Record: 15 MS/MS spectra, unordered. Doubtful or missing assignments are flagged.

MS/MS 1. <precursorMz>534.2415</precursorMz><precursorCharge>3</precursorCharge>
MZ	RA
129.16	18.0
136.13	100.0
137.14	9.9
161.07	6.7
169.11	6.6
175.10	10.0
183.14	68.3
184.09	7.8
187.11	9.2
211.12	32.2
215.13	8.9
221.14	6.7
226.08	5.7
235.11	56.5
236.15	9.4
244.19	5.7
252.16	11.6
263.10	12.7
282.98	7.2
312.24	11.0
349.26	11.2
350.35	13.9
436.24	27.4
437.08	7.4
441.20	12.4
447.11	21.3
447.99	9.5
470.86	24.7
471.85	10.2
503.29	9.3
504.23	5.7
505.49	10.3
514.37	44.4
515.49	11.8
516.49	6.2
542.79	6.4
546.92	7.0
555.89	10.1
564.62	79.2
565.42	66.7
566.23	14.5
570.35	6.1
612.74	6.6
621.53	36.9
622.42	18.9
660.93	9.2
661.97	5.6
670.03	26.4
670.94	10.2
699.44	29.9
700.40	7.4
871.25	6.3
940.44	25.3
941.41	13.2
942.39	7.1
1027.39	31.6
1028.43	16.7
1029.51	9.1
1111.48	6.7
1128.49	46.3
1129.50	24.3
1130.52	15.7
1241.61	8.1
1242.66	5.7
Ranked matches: unassigned

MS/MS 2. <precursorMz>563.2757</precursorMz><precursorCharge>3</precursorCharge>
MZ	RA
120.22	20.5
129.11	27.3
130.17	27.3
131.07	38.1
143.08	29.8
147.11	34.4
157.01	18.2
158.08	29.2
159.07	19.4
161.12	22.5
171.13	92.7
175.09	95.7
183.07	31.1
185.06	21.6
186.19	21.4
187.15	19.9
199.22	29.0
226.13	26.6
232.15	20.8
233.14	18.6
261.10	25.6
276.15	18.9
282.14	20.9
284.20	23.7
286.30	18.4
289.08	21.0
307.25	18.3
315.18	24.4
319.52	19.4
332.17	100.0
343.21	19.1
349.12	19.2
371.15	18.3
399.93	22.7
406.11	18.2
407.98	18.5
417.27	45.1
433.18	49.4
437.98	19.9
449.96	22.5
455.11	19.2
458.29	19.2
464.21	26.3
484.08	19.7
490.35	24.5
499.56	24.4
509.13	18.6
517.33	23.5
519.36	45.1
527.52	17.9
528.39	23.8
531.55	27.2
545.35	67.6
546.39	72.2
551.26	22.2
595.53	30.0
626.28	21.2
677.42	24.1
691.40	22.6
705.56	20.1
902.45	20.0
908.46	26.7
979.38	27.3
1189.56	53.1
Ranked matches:
- VDLK(ac)PLLSS(ph)LS(ph)ANK isolated at M+1 [possible]
- VDLK(ac)PLLS(ph)SLS(ph)ANK isolated at M+1 [unlikely]
- (ac)-VDLKPLLSS(ph)LS(ph)ANK isolated at M+1 [unlikely]
- VDLK(ac)PLLS(ph)S(ph)LSANK isolated at M+1 [unlikely]
Same sequence; the site is what is uncertain.
Identified fragments for the first candidate: y1 +K at 147.11, y2 +N at 261.10, y2(2+) at 131.07, y3 +A at 332.17, y8 at 979.38, y8(2+) at 490.35, y10 +PL at 1189.56, y10(2+) at 595.53, b8 at 908.46, b8(2+) at 455.11, y1-18 at 129.11, y3-17 at 315.18, b6-17 at 691.40

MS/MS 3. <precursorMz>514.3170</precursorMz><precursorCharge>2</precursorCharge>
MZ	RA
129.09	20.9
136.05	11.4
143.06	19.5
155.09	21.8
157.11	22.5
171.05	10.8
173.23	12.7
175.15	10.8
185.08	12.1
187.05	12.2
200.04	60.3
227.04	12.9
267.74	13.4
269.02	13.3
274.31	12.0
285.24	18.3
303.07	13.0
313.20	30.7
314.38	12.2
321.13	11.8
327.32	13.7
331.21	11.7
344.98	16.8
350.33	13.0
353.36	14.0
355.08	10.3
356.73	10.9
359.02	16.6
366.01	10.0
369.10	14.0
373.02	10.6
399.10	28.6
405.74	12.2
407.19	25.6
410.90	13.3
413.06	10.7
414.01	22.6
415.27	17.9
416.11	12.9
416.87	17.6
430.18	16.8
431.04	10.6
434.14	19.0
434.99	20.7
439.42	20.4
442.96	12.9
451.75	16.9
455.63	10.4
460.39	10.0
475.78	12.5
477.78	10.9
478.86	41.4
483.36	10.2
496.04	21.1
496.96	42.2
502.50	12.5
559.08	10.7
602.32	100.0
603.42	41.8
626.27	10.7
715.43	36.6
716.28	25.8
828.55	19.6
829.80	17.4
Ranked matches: none found

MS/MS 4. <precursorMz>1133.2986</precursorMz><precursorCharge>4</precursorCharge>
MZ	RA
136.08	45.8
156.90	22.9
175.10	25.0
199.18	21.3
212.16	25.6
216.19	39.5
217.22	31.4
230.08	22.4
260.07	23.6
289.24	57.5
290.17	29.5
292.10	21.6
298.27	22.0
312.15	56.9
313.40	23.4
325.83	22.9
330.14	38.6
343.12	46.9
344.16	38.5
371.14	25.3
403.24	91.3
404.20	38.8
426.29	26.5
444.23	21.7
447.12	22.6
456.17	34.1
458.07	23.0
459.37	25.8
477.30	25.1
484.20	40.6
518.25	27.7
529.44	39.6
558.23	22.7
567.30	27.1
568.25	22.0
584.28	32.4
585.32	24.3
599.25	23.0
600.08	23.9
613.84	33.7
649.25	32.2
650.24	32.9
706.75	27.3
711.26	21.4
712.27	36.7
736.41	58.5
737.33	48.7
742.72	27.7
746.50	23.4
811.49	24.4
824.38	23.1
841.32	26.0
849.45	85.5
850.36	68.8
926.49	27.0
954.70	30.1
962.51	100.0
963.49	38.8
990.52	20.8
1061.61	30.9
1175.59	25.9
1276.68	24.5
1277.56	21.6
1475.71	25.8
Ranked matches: no confident match

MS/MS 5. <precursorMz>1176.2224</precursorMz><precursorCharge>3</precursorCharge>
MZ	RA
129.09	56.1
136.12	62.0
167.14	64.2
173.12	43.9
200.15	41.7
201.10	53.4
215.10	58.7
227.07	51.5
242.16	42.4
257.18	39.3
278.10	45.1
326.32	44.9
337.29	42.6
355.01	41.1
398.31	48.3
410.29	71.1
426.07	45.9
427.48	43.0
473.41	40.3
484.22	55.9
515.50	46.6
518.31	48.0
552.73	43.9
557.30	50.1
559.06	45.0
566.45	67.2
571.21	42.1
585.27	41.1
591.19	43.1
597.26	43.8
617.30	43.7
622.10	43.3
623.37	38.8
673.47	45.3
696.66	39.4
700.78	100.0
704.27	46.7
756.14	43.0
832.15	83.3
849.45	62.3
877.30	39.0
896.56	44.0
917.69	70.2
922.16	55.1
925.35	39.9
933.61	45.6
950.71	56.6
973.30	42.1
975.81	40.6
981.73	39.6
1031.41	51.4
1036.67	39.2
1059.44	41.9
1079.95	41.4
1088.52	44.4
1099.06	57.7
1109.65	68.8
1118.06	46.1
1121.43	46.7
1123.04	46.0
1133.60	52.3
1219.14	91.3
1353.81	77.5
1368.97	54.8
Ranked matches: not identified

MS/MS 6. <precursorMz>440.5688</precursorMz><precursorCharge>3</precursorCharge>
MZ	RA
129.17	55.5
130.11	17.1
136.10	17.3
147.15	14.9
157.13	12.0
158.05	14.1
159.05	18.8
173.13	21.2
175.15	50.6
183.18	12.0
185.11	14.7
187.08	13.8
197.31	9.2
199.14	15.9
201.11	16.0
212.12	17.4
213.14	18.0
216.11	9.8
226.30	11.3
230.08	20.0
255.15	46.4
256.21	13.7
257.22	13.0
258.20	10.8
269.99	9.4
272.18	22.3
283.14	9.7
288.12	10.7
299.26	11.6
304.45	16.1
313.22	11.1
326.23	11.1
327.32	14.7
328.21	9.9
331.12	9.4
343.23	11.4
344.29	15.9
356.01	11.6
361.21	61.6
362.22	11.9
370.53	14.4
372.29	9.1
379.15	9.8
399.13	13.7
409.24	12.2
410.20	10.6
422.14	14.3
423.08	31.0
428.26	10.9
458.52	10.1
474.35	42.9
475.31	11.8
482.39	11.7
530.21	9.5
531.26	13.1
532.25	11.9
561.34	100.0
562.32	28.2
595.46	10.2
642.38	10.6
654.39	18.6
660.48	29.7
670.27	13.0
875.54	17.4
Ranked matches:
- NLRM(ox)QDALVSR isolated at M+1 [probable]
Identified fragments: y1 +R at 175.15, y3 +VS at 361.21, y4 +L at 474.35, y6 +DA at 660.48, b4 at 531.26, b7(2+) +QDA at 423.08, y1-18 at 157.13, y3-18 at 343.23, y3 13C at 362.22, y4 13C at 475.31

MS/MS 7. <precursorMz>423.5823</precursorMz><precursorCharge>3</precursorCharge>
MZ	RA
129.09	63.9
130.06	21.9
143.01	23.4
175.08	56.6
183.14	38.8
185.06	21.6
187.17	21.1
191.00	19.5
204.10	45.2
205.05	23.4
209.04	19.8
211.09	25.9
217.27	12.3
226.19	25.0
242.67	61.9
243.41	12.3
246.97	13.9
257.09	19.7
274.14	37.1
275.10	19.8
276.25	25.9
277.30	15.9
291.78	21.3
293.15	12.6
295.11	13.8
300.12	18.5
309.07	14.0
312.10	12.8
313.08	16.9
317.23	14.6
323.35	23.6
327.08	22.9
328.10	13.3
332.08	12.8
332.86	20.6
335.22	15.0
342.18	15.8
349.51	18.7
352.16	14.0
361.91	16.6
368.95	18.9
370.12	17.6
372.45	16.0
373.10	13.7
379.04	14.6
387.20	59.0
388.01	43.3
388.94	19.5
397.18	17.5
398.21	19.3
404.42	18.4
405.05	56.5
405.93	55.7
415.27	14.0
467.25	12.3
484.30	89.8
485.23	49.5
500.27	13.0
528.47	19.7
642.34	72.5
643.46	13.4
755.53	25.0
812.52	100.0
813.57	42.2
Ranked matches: unidentified

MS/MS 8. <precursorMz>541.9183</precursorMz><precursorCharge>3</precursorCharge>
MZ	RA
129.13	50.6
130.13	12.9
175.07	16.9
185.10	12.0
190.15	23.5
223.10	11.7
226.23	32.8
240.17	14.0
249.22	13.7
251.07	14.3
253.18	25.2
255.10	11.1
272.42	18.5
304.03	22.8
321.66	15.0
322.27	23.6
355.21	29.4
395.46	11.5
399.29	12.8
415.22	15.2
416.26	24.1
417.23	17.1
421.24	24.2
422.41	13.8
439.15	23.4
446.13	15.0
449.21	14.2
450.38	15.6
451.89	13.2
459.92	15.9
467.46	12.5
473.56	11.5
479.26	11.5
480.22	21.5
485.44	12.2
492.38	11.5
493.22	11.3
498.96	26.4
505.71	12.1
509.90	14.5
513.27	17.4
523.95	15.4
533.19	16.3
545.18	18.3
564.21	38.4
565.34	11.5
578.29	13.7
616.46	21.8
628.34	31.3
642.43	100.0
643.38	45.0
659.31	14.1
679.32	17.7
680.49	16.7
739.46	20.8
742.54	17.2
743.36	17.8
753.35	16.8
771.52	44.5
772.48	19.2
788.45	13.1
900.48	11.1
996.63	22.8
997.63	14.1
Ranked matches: no reliable match

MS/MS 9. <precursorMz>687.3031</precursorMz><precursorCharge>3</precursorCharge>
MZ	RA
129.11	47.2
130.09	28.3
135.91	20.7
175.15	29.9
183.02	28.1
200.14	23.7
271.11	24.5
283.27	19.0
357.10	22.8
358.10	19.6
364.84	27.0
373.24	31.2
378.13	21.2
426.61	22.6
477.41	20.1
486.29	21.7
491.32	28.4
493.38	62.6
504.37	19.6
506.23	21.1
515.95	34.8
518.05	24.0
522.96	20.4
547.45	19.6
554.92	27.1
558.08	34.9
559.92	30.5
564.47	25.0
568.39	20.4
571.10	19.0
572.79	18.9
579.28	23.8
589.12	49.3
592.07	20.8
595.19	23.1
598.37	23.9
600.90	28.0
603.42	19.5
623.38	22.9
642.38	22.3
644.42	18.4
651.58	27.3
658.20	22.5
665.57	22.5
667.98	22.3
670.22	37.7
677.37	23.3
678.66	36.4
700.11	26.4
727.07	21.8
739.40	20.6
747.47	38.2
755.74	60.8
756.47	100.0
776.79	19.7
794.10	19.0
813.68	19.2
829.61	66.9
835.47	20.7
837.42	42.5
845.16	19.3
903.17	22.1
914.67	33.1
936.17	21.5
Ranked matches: not identified

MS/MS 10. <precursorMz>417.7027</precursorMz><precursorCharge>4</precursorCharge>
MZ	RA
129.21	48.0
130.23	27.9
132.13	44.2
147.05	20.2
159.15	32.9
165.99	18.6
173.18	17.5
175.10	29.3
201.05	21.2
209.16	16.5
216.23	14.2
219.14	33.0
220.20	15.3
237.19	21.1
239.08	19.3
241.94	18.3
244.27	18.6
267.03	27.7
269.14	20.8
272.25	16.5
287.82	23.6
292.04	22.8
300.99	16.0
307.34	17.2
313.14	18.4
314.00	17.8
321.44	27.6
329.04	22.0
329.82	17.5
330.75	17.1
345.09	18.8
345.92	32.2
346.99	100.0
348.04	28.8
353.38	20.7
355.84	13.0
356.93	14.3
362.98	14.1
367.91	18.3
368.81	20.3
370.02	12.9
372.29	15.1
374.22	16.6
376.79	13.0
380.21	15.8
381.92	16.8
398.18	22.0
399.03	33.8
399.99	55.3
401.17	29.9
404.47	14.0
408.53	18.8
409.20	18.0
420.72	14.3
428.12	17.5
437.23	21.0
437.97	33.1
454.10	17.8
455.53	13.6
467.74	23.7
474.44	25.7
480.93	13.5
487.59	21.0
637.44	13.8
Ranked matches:
- EELM(ox)RM(ox)LAEDELR isolated at M+1 [possible]
Identified fragments: y1 +R at 175.10, b3 +EEL at 372.29

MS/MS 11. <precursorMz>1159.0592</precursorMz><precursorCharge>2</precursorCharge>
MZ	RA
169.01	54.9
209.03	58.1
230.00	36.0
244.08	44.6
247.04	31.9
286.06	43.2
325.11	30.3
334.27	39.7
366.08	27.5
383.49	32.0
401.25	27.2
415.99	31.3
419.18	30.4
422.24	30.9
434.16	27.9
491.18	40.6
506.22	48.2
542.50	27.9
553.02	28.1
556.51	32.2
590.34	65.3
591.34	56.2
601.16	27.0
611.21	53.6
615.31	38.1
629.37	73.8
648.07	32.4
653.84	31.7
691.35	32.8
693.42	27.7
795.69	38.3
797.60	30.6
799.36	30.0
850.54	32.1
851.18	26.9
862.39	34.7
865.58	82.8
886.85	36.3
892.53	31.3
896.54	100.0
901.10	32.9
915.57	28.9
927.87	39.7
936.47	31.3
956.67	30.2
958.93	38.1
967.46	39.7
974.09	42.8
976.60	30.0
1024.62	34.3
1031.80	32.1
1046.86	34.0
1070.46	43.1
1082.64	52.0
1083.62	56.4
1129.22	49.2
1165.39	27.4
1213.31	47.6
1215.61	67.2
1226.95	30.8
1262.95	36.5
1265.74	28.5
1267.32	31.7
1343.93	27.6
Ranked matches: unassigned

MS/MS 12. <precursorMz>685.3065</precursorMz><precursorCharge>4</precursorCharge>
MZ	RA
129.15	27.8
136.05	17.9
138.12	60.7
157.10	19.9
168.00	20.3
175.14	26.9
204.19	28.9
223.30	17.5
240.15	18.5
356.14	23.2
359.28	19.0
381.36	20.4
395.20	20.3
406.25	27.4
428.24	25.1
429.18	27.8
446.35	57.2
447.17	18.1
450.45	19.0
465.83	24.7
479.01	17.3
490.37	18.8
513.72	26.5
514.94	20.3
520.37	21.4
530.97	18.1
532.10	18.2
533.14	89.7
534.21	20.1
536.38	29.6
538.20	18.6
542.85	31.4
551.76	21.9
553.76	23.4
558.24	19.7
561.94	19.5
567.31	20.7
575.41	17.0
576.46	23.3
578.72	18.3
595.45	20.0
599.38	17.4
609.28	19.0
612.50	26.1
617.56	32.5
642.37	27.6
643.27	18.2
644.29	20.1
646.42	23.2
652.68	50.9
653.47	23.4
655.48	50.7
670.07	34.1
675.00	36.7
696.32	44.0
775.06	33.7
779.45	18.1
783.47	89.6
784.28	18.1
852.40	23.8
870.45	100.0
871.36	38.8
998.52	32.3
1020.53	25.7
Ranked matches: none found

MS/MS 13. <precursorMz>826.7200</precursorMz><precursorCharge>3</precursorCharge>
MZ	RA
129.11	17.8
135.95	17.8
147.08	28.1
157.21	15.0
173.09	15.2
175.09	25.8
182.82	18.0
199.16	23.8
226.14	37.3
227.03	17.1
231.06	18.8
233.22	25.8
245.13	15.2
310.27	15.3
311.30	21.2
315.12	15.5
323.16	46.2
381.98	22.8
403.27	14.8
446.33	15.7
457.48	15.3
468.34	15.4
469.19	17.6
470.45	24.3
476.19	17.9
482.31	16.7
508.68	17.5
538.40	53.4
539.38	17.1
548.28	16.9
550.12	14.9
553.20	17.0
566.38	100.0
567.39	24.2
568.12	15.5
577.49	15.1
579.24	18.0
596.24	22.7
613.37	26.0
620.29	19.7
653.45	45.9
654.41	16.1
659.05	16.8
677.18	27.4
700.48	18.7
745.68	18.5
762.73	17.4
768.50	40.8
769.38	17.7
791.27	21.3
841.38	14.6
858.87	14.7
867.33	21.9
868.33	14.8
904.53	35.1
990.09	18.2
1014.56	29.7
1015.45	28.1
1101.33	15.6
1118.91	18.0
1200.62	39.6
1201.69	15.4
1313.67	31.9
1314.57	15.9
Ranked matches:
- AGVPM(ox)EVM(ox)GLM(ox)LGEFVDDYTVR isolated at M+1 [confident]
Identified fragments: y1 +R at 175.09, y4 +YTV at 538.40, y5 +D at 653.45, y6 +D at 768.50, y7 +V at 867.33, y8 +F at 1014.56, y10 +GE at 1200.62, y11 +L at 1313.67, b2 +AG at 129.11, b7 at 700.48, b9 +M(ox)G at 904.53, y1-18 at 157.21, b13-18(2+) at 659.05, imm(Y) at 135.95, y4 13C at 539.38, y5 13C at 654.41, y6 13C at 769.38, y7 13C at 868.33, y10 13C at 1201.69, y11 13C at 1314.57

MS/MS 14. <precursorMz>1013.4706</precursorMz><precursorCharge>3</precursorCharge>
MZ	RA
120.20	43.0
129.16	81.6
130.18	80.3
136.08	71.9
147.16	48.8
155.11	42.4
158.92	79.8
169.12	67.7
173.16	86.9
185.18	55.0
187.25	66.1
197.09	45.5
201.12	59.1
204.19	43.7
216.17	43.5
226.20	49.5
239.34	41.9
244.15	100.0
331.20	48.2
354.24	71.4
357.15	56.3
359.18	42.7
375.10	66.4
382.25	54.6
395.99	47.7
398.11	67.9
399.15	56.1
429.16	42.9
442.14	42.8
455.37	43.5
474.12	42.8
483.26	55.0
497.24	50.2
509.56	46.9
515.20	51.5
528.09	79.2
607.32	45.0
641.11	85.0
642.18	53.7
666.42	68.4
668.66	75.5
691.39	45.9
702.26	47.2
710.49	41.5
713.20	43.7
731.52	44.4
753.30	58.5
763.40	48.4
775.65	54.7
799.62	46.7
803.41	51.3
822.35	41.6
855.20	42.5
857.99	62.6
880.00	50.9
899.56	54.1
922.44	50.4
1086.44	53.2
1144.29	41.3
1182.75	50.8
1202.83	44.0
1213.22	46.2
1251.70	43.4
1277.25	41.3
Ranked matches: no peptide assigned

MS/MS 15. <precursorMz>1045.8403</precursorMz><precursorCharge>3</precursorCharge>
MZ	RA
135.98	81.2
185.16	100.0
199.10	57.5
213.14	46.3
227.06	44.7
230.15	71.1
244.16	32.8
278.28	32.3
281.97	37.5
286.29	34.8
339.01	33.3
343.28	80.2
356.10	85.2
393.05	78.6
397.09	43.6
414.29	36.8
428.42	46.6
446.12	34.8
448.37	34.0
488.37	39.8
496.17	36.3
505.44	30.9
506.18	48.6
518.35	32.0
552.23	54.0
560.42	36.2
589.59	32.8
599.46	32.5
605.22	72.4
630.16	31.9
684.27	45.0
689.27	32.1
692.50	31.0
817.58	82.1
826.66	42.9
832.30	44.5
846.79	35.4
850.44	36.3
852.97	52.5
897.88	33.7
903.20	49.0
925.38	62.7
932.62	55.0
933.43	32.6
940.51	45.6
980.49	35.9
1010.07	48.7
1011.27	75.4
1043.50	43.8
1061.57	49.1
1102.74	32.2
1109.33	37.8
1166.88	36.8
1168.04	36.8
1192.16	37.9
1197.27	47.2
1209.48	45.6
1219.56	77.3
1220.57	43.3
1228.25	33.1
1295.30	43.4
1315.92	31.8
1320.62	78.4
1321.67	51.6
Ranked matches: no reliable match

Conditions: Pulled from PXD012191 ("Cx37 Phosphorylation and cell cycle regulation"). Material from Mus musculus was analysed. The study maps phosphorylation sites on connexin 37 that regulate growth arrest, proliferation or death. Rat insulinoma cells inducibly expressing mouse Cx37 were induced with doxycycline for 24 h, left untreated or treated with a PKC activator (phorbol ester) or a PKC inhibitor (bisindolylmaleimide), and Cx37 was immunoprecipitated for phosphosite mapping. Instrument = Orbitrap Fusion Lumos. Fragment m/z values are accurate only to about 0.5.